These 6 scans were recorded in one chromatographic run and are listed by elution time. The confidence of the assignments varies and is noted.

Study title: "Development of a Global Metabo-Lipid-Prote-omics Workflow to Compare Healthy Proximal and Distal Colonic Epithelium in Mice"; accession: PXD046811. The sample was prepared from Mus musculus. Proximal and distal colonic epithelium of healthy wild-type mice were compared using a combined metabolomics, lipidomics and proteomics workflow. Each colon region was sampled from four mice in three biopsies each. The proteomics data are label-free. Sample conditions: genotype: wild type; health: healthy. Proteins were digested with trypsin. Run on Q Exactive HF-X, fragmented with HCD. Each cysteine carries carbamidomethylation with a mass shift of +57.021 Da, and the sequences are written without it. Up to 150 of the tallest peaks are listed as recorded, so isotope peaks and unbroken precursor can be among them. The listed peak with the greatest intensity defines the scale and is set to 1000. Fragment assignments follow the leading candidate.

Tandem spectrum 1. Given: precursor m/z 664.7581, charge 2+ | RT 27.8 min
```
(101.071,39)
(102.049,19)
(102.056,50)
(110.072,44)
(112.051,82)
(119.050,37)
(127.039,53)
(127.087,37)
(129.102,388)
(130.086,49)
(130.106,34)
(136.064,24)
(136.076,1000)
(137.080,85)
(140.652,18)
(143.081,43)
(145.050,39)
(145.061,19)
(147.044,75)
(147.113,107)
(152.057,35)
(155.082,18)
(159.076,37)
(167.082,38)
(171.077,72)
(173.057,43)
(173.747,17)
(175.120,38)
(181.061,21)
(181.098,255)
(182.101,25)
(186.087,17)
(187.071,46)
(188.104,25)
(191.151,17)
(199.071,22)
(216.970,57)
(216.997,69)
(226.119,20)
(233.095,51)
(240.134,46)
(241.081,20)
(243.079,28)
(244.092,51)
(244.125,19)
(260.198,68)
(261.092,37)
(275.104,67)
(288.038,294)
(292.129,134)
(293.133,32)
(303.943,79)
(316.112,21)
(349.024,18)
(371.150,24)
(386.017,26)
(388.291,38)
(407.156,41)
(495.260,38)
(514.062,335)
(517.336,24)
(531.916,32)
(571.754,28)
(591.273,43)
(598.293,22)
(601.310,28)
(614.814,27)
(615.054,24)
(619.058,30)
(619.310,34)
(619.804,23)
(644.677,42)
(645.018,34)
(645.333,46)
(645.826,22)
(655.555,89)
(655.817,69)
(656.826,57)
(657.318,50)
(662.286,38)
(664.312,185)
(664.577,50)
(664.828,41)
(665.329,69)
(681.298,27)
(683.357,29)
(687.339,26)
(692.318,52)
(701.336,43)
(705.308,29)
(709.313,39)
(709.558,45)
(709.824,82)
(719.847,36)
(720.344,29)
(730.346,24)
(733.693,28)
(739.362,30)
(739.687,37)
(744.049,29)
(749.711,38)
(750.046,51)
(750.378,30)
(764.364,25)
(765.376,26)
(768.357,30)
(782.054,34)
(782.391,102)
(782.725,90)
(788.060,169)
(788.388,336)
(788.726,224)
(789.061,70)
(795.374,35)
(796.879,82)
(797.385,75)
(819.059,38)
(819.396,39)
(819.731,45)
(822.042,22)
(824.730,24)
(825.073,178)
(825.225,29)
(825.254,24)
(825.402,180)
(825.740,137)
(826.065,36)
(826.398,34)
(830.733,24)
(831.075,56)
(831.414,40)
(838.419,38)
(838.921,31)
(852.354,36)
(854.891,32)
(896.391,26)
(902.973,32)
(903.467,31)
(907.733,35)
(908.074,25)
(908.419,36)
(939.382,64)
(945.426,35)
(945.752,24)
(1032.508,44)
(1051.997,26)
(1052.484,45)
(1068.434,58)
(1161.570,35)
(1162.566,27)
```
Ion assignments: 102.056 a1, 175.120 y1, 233.095 a2, 243.079 b2-18, 261.092 b2, 591.273 y5, 692.318 y6, 852.354 y7, 939.382 y8, 1068.434 y9
Suggested sequence: EMESCTSEAER (prob. 0.90)

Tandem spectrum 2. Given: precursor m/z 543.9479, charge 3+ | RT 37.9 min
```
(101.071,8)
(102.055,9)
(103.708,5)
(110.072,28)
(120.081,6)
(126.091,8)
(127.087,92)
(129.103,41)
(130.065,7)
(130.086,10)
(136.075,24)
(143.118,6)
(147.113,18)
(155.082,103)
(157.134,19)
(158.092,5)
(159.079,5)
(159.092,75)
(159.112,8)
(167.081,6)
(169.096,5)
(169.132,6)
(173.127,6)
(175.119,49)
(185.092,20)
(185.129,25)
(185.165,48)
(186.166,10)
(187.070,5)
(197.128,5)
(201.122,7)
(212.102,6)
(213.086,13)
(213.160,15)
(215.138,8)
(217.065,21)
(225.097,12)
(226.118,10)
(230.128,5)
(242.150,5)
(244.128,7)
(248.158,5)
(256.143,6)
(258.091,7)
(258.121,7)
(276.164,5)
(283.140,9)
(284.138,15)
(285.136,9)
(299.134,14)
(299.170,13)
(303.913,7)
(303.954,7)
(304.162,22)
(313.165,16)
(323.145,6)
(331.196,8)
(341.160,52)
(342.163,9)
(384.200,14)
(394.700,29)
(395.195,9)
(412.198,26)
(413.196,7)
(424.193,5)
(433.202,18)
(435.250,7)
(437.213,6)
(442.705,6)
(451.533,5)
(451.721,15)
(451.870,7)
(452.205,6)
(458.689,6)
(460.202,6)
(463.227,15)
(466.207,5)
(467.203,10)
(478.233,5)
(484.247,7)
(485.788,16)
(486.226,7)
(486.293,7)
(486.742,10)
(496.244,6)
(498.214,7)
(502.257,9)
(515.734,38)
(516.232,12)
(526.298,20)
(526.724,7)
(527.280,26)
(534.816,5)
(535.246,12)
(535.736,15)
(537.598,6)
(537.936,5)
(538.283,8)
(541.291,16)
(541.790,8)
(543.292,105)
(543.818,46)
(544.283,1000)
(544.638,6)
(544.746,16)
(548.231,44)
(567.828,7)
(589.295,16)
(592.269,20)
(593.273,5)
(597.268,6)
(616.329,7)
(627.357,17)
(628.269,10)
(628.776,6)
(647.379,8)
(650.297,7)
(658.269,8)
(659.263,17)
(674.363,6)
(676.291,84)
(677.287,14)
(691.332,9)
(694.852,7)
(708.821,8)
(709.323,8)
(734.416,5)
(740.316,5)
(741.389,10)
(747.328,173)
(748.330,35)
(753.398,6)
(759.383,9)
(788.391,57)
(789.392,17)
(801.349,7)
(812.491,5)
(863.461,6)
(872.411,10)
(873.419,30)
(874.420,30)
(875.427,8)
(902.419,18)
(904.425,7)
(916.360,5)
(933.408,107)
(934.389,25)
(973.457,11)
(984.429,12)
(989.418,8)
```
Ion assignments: 101.071 imm(Q), 102.055 imm(E), 110.072 imm(H), 136.075 imm(Y), 158.092 y1-17, 175.119 y1, 299.134 b5^2+, 460.202 b4, 597.268 b5, 647.379 y5, 734.416 y6, 863.461 y7
Suggested sequence: HHGQHVAESPYVLR (prob. 0.40)
Further peaks fit a co-eluting peptide: IANPVEGSSGR (2+, m/z 543.78): 185.129 b2, 299.170 b3, 463.227 y5, 592.269 y6, 691.332 y7, 788.391 y8

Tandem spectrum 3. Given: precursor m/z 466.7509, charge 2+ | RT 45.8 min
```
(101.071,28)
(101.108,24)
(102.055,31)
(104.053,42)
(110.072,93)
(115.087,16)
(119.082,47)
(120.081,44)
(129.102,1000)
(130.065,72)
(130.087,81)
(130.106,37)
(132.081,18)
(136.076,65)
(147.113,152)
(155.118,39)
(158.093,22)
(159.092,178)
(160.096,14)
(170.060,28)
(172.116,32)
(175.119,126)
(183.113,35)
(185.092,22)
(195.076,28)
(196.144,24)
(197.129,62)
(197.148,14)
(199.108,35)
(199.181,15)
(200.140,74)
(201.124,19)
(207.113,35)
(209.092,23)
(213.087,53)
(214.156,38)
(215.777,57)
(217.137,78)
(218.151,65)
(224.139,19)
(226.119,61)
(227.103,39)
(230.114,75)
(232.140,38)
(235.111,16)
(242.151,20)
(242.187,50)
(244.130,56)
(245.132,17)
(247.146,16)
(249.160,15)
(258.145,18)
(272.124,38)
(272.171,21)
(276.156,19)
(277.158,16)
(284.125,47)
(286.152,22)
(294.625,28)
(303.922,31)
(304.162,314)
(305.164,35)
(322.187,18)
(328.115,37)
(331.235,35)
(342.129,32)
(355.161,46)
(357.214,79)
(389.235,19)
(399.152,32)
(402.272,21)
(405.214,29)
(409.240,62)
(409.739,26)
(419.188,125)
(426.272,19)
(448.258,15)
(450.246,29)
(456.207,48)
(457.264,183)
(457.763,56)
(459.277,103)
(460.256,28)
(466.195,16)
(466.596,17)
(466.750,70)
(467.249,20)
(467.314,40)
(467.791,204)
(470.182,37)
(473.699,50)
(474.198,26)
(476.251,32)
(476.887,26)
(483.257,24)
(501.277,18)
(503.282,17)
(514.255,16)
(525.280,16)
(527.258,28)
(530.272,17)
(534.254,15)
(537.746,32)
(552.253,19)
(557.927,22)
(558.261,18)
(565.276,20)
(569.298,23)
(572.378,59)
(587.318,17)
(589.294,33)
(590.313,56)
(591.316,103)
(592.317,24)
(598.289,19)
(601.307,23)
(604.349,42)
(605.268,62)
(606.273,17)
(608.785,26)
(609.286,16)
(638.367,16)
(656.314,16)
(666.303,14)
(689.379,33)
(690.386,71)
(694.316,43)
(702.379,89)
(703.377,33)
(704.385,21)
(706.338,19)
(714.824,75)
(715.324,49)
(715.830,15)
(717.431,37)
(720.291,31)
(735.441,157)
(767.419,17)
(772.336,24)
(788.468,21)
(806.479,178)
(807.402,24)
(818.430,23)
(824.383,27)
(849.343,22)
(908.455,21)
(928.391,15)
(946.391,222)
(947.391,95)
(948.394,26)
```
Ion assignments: 101.071 imm(Q), 101.108 a1, 120.081 imm(F), 158.093 y1-17, 175.119 y1, 226.119 b2-18, 227.103 b2-17, 244.130 b2, 245.132 b2 isotope, 272.171 y2, 466.750 parent^2+, 467.249 parent^2+ isotope, 514.255 b5, 601.307 y5-17, 689.379 y6
Suggested sequence: KDAQAFPR (prob. 0.90)

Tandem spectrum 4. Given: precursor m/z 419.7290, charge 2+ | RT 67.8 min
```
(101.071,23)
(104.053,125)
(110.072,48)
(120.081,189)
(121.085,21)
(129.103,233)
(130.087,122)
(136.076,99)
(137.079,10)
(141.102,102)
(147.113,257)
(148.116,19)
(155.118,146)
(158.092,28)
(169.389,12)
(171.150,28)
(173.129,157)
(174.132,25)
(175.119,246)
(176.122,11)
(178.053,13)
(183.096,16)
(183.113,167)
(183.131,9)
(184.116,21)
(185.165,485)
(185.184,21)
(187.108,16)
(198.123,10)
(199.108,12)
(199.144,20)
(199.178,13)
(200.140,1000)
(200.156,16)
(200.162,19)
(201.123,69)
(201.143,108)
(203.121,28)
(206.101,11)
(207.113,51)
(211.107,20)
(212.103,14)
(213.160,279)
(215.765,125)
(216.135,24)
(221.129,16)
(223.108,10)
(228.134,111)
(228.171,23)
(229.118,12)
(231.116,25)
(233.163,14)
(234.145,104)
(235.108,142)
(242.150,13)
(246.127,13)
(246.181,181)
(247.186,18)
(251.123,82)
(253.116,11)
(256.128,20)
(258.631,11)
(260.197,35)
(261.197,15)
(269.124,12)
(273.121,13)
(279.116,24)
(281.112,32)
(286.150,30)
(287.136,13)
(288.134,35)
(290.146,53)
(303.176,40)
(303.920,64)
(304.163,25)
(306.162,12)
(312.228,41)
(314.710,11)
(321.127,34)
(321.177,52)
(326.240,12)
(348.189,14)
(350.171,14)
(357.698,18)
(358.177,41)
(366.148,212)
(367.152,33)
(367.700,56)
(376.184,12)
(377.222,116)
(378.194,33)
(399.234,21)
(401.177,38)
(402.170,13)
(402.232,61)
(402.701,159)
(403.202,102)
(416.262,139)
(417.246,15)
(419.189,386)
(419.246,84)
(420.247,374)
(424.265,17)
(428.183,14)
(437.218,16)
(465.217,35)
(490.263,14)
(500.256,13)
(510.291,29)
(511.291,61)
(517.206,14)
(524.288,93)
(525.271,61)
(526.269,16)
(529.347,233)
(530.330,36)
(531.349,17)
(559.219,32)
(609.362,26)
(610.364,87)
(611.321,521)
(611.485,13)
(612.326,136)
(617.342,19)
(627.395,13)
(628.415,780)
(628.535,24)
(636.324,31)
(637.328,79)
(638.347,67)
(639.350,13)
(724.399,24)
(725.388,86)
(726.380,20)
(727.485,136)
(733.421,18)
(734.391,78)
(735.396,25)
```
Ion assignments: 104.053 imm(M), 120.081 imm(F), 121.085 imm(F) isotope, 129.103 y1-18, 130.087 y1-17, 147.113 y1, 148.116 y1 isotope, 200.140 a2, 211.107 b2-17, 228.134 b2, 228.171 y2-18, 246.181 y2, 247.186 y2 isotope, 306.162 y5^2+, 348.189 internal ISF, 366.148 internal SFM, 367.152 internal SFM isotope, 377.222 y3, 465.217 internal SFMV, 524.288 y4, 611.321 y5, 612.326 y5 isotope, 724.399 y6
Suggested sequence: NISFMVK (prob. 0.99)

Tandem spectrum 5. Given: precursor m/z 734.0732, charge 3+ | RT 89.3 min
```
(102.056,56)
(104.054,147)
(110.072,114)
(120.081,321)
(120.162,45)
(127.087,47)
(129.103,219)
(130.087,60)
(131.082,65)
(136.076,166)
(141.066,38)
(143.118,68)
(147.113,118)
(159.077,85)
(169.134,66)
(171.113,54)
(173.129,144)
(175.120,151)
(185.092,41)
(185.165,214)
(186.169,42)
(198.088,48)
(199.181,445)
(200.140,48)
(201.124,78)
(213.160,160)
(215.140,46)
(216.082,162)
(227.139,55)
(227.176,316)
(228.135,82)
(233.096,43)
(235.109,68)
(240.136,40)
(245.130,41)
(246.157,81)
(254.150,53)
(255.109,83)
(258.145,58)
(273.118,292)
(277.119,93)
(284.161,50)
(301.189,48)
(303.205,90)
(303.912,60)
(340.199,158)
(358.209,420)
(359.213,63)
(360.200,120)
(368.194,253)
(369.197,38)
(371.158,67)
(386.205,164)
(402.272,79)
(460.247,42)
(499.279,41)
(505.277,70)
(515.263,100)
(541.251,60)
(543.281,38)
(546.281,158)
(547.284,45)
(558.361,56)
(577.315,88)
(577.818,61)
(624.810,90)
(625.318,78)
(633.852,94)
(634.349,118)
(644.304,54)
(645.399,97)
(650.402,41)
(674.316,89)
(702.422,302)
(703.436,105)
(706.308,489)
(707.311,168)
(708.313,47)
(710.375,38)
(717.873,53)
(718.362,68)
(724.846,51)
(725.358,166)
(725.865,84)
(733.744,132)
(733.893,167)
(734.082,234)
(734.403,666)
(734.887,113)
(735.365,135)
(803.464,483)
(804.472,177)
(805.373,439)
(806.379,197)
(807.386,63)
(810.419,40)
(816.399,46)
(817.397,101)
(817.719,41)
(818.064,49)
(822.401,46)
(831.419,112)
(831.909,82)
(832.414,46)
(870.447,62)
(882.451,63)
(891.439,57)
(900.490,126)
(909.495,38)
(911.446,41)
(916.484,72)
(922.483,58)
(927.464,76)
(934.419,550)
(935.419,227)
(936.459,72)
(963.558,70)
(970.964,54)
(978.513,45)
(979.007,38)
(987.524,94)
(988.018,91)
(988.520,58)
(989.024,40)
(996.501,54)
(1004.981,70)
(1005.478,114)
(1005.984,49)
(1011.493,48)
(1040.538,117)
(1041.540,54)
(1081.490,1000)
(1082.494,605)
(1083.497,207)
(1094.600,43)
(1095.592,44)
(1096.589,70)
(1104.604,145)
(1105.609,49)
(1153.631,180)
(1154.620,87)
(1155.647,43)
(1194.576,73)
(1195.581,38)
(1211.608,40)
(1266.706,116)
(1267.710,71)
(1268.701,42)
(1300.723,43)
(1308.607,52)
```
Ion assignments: 102.056 imm(E), 104.054 imm(M), 129.103 y1-18, 130.087 y1-17, 147.113 y1, 199.181 a2, 227.176 b2, 254.150 internal PVG, 303.205 y3, 340.199 b3-18, 358.209 b3, 359.213 b3 isotope, 402.272 y4, 499.279 b9^2+, 558.361 y6, 577.315 b11^2+, 577.818 b11^2+ isotope, 633.852 b12^2+, 634.349 b12^2+ isotope, 645.399 y7, 702.422 y8, 803.464 y9, 804.472 y9 isotope, 900.490 b8, 916.484 y10-18, 978.513 y20-18^2+, 979.007 y20-18^2+ isotope, 987.524 y20^2+, 988.018 y20^2+ isotope, 988.520 y20^2+ 2nd isotope, 989.024 y20^2+ 3rd isotope, 1096.589 b10, 1104.604 y12, 1105.609 y12 isotope, 1153.631 b11, 1266.706 b12, 1267.710 b12 isotope, 1300.723 y14
Suggested sequence: IIMGEKVEPVGLMTGSGVVGVK (prob. 0.99)
Further peaks fit a co-eluting peptide: GTGGIFEVCWNAR (2+, m/z 733.85): 159.077 b2, 175.120 y1, 246.157 y2, 273.118 b4, 360.200 y3, 386.205 b5, 546.281 y4, 706.308 y5, 805.373 y6, 934.419 y7, 1081.490 y8, 1194.576 y9

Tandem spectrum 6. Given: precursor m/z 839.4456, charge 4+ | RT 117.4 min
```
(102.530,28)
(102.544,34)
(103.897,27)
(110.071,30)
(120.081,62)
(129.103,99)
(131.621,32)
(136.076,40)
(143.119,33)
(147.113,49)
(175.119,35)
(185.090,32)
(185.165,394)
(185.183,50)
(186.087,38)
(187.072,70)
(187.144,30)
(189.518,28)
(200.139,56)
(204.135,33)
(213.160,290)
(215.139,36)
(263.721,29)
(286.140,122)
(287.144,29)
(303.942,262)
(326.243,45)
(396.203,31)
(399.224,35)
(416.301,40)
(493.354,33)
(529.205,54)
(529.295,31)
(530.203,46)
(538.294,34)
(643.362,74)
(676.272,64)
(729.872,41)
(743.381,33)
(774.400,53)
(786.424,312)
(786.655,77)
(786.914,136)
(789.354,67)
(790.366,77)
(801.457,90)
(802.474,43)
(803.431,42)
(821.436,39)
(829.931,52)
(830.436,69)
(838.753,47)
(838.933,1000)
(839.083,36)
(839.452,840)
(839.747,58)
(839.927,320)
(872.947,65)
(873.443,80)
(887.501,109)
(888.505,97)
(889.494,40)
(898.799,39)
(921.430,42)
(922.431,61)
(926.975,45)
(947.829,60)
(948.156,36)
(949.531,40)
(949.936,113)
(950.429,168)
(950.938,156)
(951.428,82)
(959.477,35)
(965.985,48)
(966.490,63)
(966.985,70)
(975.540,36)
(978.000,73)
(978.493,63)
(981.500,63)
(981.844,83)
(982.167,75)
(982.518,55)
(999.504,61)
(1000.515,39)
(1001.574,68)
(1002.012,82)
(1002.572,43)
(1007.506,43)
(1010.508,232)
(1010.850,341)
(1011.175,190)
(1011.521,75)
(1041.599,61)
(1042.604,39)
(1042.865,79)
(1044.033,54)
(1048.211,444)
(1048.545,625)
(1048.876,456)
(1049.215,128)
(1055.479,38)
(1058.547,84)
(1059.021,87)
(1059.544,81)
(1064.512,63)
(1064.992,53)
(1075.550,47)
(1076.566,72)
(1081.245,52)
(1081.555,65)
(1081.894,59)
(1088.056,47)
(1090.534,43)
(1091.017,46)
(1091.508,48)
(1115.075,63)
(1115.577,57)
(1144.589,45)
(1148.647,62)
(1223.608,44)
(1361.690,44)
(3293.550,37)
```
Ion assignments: 110.071 imm(H), 120.081 imm(F), 175.119 y1, 185.165 a2, 200.139 y3-17^2+, 213.160 b2, 326.243 b3, 416.301 y3, 529.295 y9-18^2+, 538.294 y9^2+, 774.400 y6, 821.436 y14-17^2+, 829.931 y14^2+, 830.436 y14^2+ isotope, 839.452 parent^4+, 887.501 y7, 888.505 y7 isotope, 898.799 y23^3+, 926.975 y16^2+, 947.829 y24^3+, 948.156 y24^3+ isotope, 975.540 b9, 981.500 y25^3+, 1010.508 y26^3+, 1010.850 y26^3+ isotope, 1048.211 y27^3+, 1048.545 y27^3+ isotope, 1048.876 y27^3+ 2nd isotope, 1049.215 y27^3+ 3rd isotope, 1058.547 y9-17, 1059.544 y9-17 isotope, 1075.550 b19-17^2+, 1081.245 y28^3+
Suggested sequence: LVLSTFSNIREELGHLQNDLTSLENDKIR (prob. 0.99)